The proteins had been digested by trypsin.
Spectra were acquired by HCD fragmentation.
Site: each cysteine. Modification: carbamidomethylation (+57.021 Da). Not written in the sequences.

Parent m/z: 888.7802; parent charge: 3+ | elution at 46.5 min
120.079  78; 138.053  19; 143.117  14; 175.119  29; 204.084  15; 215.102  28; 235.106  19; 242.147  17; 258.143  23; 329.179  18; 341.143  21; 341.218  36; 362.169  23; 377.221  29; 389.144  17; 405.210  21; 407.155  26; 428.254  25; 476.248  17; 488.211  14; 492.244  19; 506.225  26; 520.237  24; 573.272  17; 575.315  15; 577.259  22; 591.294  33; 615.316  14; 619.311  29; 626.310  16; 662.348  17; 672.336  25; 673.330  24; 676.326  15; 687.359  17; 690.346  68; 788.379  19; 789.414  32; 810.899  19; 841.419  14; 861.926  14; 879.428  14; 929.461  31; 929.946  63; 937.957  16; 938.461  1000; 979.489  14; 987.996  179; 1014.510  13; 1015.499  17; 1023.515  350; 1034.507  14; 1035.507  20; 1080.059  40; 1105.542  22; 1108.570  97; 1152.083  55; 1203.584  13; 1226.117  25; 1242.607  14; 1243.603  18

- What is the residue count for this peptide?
  It contains 25 residues.

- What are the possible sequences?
  - VDFSGIAVPGTSSSRPQHPGQQQQR, 0.99

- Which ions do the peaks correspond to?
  {"y1": 175.119, "y5": 687.359, "y7": 841.419, "y10": 1203.584, "y14++": 810.899, "y17++": 938.461, "y18++": 987.996, "y19++": 1023.515, "y20++": 1080.059, "y21++": 1108.570, "y22++": 1152.083, "b2": 215.102, "b3": 362.169, "b5": 506.225, "b6": 619.311, "b7": 690.346, "b8": 789.414, "y17-H2O++": 929.461, "y17-NH3++": 929.946, "y18-NH3++": 979.489, "y19-H2O++": 1014.510, "b5-H2O": 488.211, "b7-H2O": 672.336, "a7": 662.348, "internal FS": 235.106, "internal SGI": 258.143, "internal SGIA": 329.179, "internal GIAV": 341.218, "internal FSGI": 405.210, "internal DFSG": 407.155, "F immonium": 120.079}

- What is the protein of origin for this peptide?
  Protein DDI1 homolog 1 (DDI1, Q8WTU0), residues 94 to 118.

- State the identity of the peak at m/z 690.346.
  That peak, m/z 690.346, is b7: the first 7 residues (VDFSGIA), charge 1+.

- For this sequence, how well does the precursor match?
  Against the calculated m/z of 888.7794, the error is +0.9 ppm.